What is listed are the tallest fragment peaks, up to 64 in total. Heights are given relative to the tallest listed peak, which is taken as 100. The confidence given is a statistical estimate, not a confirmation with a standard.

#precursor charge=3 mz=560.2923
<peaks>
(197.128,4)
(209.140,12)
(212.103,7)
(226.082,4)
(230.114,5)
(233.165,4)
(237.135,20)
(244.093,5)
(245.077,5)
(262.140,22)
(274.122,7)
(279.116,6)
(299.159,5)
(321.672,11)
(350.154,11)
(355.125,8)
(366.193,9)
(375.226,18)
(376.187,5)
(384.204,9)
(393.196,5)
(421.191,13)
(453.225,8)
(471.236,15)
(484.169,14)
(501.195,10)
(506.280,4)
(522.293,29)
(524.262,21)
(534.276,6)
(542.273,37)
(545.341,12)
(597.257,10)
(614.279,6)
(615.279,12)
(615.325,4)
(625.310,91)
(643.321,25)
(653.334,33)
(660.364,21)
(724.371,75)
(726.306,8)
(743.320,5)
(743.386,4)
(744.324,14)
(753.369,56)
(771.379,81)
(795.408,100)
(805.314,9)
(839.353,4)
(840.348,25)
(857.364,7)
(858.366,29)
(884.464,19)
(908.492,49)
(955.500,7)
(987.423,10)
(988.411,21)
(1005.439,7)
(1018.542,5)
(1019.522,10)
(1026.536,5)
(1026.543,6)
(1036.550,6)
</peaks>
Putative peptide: HVFSATQLAAMFIDK
Confidence: very high
Other candidates: none found
Mods: none
Bond coverage: 12 of 14
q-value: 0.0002
Source protein: Heat shock protein homolog SSE1 (SSE1, P32589)
Protein's organism: Saccharomyces cerevisiae
Residues whose order the peaks leave open: H1-V2, D14-K15
Fragment matches:
209.14  a2
212.10  internal-TQ-H2O
230.11  internal-TQ
237.14  b2
262.14  y2
274.12  internal-AAM
279.12  internal-MF
350.15  internal-AMF
366.19  b3-H2O
375.23  y3
376.19  internal-FID
384.20  b3
421.19  internal-AAMF
453.23  b4-H2O
471.24  b4
522.29  y4
524.26  b5-H2O
542.27  b5
615.33  a6
625.31  b6-H2O
643.32  b6
653.33  y5
724.37  y6
743.39  a7
753.37  b7-H2O
771.38  b7
795.41  y7
884.46  b8
908.49  y8
955.50  b9
1018.54  y9-H2O
1019.52  y9-NH3
1026.54  b10
1036.55  y9

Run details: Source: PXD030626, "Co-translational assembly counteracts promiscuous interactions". This one is from Saccharomyces cerevisiae. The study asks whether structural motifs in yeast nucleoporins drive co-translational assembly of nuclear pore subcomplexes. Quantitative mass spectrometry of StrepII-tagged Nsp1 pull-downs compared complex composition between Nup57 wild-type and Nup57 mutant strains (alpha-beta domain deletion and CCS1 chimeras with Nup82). Sample details: material: affinity pull-down eluate. The proteins underwent trypsin digestion. The instrument was Orbitrap Fusion Lumos. Note that fragments of known charge are reported as if singly charged.